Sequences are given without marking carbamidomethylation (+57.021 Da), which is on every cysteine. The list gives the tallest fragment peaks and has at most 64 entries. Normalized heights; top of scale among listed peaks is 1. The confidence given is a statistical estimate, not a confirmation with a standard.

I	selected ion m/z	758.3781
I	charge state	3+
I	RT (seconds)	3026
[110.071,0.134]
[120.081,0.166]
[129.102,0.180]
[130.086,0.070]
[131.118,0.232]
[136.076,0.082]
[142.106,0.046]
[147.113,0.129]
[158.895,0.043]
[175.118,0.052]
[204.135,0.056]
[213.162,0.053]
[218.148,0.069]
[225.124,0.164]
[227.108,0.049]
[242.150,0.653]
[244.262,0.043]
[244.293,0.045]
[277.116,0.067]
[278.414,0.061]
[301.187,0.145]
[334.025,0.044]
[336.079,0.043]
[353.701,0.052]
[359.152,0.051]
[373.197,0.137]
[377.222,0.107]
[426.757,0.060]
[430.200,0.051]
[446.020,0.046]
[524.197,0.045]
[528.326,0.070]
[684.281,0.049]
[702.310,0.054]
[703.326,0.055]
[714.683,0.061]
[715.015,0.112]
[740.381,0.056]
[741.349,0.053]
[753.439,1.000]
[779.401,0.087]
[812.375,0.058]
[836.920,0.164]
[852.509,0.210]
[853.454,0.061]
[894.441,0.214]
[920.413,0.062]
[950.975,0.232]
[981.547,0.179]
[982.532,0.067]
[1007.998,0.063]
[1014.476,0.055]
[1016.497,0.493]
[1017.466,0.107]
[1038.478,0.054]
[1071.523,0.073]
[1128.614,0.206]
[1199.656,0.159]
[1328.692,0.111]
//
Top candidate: IQMLDDTQEAFEVPQRAPGK [99%]
PTMs: none
Theoretical neutral mass: 2272.1158 Da
Error: -1.5 ppm
Precursor neutral mass: 2272.112 Da
Peak assignments:
120.081 imm(F)
129.102 y1-H2O
130.086 y1-NH3
147.113 y1
204.135 y2
225.124 b2-NH3
242.150 b2
277.116 FE internal
301.187 y3
377.222 y7 2+
426.757 y8 2+
528.326 y5
753.439 y7
779.401 y14 2+
836.920 y15 2+
852.509 y8
894.441 y16 2+
950.975 y17 2+
981.547 y9
1016.497 y18 2+
1071.523 y19-H2O 2+
1128.614 y10
1199.656 y11
1328.692 y12

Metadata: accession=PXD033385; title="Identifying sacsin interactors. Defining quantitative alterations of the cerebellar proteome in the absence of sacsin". The study's record names Homo sapiens and Mus musculus. Experimental condition: strain: C57BL/6; material: cerebellum; genotype: wild type; extract: whole tissue lysate (8 M urea); method: Orbitrap Exploris 480. Enzymatic digestion was performed using trypsin. Precursor fragmentation: HCD.